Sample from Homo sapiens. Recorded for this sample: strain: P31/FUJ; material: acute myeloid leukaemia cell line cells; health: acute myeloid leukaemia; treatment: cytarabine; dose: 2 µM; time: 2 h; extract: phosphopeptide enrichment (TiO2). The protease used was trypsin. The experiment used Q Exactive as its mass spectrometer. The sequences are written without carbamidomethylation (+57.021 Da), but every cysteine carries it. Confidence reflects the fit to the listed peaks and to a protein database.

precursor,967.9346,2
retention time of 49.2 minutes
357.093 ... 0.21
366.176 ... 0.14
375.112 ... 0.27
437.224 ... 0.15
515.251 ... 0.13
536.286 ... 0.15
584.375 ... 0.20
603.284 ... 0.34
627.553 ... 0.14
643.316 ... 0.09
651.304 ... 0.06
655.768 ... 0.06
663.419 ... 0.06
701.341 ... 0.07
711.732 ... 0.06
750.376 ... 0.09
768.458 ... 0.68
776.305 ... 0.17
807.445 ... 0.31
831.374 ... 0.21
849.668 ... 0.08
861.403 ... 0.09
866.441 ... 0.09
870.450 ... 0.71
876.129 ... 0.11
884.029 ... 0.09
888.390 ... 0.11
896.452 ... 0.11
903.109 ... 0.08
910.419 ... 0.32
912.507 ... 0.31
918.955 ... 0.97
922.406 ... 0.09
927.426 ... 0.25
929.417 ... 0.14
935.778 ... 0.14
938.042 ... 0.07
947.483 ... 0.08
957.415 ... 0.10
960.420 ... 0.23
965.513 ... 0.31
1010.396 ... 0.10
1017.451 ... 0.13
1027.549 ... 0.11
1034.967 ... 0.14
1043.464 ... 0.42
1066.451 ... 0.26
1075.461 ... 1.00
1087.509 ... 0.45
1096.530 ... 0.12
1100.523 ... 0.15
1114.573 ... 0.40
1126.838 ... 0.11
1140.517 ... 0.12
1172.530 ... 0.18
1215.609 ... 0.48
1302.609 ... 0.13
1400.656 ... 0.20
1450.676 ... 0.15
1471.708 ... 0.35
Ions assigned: precursor-H3PO4++ (918.96), y10-H3PO4 (1087.51), y14-H3PO4 (1471.71), y16++ (910.42), y13-H3PO4 (1400.66), b5 (536.29), b3 (366.18), y4 (515.25), y6 (643.32), b7 (750.38), b6 (651.30)
Shortlist:
1) DLHAVDVFS[+79.9663]VEGAPENR (confidence 0.99)
PTMs: phosphorylation on S9
Chemical formula: C80H124N23O31P
Theoretical neutral mass: 1933.8571 Da
Precursor mass error: -1.3 ppm
Protein match: Zinc finger protein 618 (ZNF618, Q5T7W0)
Species: Homo sapiens
Measured neutral mass: 1933.855 Da